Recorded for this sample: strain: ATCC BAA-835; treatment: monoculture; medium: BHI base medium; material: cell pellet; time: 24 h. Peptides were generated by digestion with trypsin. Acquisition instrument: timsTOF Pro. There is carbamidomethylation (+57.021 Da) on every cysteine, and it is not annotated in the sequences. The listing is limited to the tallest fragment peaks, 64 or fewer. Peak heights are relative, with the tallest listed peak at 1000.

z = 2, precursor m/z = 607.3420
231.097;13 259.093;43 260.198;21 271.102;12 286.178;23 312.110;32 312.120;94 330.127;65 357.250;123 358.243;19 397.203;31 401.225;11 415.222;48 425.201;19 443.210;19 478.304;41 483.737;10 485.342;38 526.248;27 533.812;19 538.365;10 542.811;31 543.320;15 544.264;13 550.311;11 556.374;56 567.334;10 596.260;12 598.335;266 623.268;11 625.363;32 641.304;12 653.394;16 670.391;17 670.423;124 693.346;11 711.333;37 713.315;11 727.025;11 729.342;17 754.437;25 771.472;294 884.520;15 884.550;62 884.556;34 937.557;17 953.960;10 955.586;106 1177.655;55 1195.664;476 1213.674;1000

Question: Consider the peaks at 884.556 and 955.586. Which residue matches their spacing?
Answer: The gap is 71.030, which matches alanine (A), residue mass 71.037.

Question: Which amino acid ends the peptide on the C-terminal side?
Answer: That is lysine (K).

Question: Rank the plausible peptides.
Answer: EEALTNAKPLK
Conf.: 99%

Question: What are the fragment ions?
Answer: 231.10 is a2, 259.09 is b2, 260.20 is y2, 286.18 is int. ALT, 312.12 is b3-H2O, 330.13 is b3, 357.25 is y3, 425.20 is b4-H2O, 443.21 is b4, 478.30 is y9²⁺, 485.34 is y4, 526.25 is b5-H2O, 533.81 is y10-H2O²⁺, 542.81 is y10²⁺, 544.26 is b5, 556.37 is y5, 598.34 is precursor-H2O²⁺, 653.39 is y6-NH3, 670.42 is y6, 711.33 is b7-H2O, 729.34 is b7, 754.44 is y7-NH3, 771.47 is y7, 884.56 is y8, 955.59 is y9, 1213.67 is precursor

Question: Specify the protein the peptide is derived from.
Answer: Oxidoreductase domain protein (Amuc_1216, B2URF6), residues 31 to 41.